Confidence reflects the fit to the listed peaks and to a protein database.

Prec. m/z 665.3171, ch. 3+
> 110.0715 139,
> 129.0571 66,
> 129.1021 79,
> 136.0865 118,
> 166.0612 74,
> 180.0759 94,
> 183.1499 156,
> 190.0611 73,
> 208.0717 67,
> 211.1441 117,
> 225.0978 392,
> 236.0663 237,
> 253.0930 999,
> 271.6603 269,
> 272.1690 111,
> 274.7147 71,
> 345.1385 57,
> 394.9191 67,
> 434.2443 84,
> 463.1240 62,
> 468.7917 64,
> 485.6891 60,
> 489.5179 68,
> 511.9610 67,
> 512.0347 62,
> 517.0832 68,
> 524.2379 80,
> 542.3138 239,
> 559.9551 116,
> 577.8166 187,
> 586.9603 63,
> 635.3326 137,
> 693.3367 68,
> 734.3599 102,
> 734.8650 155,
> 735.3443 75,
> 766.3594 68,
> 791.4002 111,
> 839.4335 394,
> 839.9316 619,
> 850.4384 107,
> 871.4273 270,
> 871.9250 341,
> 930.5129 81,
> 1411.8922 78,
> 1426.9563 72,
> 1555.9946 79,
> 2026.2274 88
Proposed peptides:
  DHPLM[Oxidation]DDSVTPIDNRPR - 90%
Modifications: oxidation on M5
Molecular formula: C82H132N26O30S
Calculated monoisotopic mass: 1992.9323 Da
Error: -1.4 ppm
Intensity explained: 67%
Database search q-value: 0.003
Protein match: Semaphorin-4D (SEMA4D, Q92854)
Order taken from the database: D1-H2, P3-L4, M5-D6, S8-T10, P11-D13, N14-R15, P16-R17
Fragment assignments:
253.0930,b2
839.9316,y15-CH4SO^2+ 13C
839.4335,y15-CH4SO^2+
225.0978,a2
871.9250,y15^2+ 13C
871.4273,y15^2+
271.6603,y4^2+
542.3138,y4
577.8166,y10^2+
183.1499,internal-PL-CO
734.8650,y13-CH4SO^2+ 13C
110.0715,imm H
635.3326,y11^2+
211.1441,internal-PL
272.1690,y2
850.4384,y7-NH3
734.3599,y13-CH4SO^2+
434.2443,y7^2+
766.3594,y13^2+

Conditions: Organism(s): Homo sapiens. Sample details: strain: THP-1; treatment: pull-down with TFF2-3xFlag bait; extract: Flag co-immunoprecipitation, excised SDS-PAGE band. The proteins were cleaved with trypsin. Fragmentation: HCD; instrument: Q Exactive HF.